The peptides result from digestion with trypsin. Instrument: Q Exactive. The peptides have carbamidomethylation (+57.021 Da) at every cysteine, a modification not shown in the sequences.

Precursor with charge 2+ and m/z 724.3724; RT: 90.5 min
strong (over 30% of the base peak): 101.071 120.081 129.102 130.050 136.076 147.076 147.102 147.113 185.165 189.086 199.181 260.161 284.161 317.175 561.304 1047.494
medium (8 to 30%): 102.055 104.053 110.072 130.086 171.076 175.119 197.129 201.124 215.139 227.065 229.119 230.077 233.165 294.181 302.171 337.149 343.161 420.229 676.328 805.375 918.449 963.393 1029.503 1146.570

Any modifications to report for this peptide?
None.

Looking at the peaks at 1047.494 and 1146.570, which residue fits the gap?
The step is 99.076; valine (V) has residue mass 99.068 and matches it.

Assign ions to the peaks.
b3-H2O at 284.161, y1-H2O at 129.102, y4 at 561.304, y1 at 147.113, b2 at 189.086, y8 at 1047.494, b2-H2O at 171.076, imm E at 102.055, y1-NH3 at 130.086, b3 at 302.171, y6 at 805.375, y7 at 918.449, y8-H2O at 1029.503, y9 at 1146.570, y5 at 676.328

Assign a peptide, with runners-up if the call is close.
STLVEIEDWLDK
Match probability: 99%
Close rivals: none

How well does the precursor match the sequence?
Since the calculated m/z is 724.3694, the error works out to +4.2 ppm.

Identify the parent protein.
Myoferlin (JEQ12_011508, A0A835ZJN5), residues 749 to 760; it is shared, with other genes numbering 1.

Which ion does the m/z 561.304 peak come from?
The m/z 561.304 peak is y4, meaning the last 4 residues (WLDK), charge 1+.

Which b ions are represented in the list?
b2 and b3.